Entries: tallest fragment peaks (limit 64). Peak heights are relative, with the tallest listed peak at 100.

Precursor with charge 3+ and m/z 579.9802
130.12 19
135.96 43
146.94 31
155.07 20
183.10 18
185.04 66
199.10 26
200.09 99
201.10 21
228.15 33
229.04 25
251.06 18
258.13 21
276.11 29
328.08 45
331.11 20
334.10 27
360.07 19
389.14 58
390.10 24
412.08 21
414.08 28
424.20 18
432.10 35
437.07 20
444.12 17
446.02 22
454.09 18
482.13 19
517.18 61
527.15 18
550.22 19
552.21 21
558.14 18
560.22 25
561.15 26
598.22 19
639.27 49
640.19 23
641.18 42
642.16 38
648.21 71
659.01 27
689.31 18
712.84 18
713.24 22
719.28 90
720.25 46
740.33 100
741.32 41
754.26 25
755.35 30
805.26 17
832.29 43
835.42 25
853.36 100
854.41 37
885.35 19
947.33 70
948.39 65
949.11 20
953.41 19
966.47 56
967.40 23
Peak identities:
ion	m/z
y1	146.94
y2	276.11
y3	389.14
y4	552.21
y5	639.27
y6	740.33
y7	853.36
y8	966.47
y12++	712.84
b2	228.15
b5	558.14
b8	885.35
b10++	550.22
y7-H2O	835.42
b4-H2O	412.08
b6-H2O	641.18
a2	200.09
imm Y	135.96
y5 M+1	640.19
y6 M+1	741.32
y7 M+1	854.41
y8 M+1	967.40
Peptide call: NLSDQTLLLTSYLEK, probability 99%
Mods: none; Calculated mass: 1736.9196 Da; Mass error: -0.5 ppm; Matched intensity: 41%; Backbone bonds with an ion: 11 of 14; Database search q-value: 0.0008; Protein's organism: Trichodesmium erythraeum

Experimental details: The sample originates from Trichodesmium erythraeum IMS101. The sample: strain: IMS101. The protein sample was treated with trypsin for digestion. Instrument for these spectra: Orbitrap Fusion. Expect fragment mass errors of up to 0.5 m/z.